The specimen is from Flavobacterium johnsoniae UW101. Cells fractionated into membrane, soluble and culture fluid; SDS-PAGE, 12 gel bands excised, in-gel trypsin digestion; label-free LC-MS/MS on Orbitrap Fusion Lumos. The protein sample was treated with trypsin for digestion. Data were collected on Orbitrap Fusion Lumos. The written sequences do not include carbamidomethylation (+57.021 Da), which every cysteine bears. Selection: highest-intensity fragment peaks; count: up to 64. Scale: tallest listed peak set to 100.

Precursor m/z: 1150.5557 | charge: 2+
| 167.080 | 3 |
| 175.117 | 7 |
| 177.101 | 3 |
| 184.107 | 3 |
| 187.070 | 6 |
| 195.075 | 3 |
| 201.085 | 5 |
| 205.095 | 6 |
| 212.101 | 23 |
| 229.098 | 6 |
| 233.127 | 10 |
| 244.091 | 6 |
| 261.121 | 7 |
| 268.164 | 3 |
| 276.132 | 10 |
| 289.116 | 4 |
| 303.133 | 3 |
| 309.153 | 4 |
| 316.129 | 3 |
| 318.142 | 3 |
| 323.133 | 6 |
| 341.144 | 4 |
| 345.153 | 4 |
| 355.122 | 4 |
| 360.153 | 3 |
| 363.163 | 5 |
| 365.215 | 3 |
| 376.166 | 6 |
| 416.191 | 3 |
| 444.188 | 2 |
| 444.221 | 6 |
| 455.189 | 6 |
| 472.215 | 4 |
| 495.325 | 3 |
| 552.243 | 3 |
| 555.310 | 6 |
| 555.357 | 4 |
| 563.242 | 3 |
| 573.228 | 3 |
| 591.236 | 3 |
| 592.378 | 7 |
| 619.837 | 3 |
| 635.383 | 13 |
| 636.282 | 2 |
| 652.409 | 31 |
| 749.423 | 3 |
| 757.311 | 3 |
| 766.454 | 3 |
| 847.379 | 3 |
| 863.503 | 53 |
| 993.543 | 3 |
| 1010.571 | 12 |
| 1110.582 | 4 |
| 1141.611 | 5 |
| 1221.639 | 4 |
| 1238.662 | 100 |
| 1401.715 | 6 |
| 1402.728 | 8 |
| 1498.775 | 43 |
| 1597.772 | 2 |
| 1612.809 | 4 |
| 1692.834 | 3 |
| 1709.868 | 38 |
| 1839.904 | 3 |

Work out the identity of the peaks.
175.117,y1
177.101,int(GF-CO)
184.107,int(PN-CO)
187.070,b2
201.085,int(AE)
205.095,int(GF)
212.101,int(PN)
229.098,int(PM)
233.127,int(PY-CO)
244.091,b3
261.121,int(PY)
268.164,int(PGL)
276.132,int(GFA)
309.153,int(PNP)
323.133,int(EPN-H2O)
341.144,int(EPN)
365.215,int(PPGL)
376.166,int(PMF)
444.188,b5-H2O
472.215,int(PNPY)
555.357,y5
563.242,a6
573.228,b6-H2O
591.236,b6
619.837,y11(2+)
635.383,y6-NH3
636.282,int(PYPMF)
652.409,y6
749.423,y7-NH3
766.454,y7
863.503,y8
993.543,y9-NH3
1010.571,y9
1141.611,y10
1221.639,y11-NH3
1238.662,y11
1401.715,y12
1402.728,y12 13C
1498.775,y13
1612.809,y14
1692.834,y15-NH3
1709.868,y15

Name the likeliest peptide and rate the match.
GEGFAEPNPYPMFPNPPGLLR (confidence 0.99)

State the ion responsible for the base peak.
Peak at m/z 1238.662, assigned y11: the last 11 residues (PMFPNPPGLLR), charge 1+.

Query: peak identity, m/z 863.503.
Peak m/z 863.503 -> y8: the last 8 residues (PNPPGLLR), charge 1+.